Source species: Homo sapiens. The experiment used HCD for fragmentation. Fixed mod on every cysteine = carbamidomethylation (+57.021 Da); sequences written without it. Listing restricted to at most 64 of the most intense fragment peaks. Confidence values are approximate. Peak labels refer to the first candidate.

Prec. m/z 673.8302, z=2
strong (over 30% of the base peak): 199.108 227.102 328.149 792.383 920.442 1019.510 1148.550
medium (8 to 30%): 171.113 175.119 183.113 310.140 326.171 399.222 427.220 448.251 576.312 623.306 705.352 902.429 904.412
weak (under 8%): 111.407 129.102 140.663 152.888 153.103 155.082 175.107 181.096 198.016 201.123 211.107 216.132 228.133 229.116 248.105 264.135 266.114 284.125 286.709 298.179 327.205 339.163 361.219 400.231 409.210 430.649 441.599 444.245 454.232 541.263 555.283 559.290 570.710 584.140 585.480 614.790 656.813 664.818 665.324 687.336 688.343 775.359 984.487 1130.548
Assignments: 171.113 [a2] | 175.119 [y1] | 181.096 [b2-H2O] | 199.108 [b2] | 201.123 [internal EV-CO] | 211.107 [internal EV-H2O] | 227.102 [internal PE] | 228.133 [internal VQ] | 229.116 [internal EV] | 310.140 [b3-H2O] | 326.171 [internal PEV] | 328.149 [b3] | 361.219 [y3] | 399.222 [a4] | 409.210 [b4-H2O] | 427.220 [b4] | 448.251 [y4] | 454.232 [internal PEVQ] | 541.263 [internal PEVQS] | 555.283 [b5] | 576.312 [y5] | 614.790 [y11-NH3++] | 623.306 [y11++] | 665.324 [precursor-NH3++] | 687.336 [y6-H2O] | 705.352 [y6] | 775.359 [y7-NH3] | 792.383 [y7] | 902.429 [y8-H2O] | 920.442 [y8] | 1019.510 [y9] | 1130.548 [y10-H2O] | 1148.550 [y10]
First choice: TPEVQSEQSSVR (confidence 99%)
Formula: C54H91N17O23; Precursor mass error: -1.1 ppm; Matched intensity: 89%; Protein match: Sperm acrosome membrane-associated protein 1 (SPACA1, Q9HBV2); Order taken from the database: S10-V11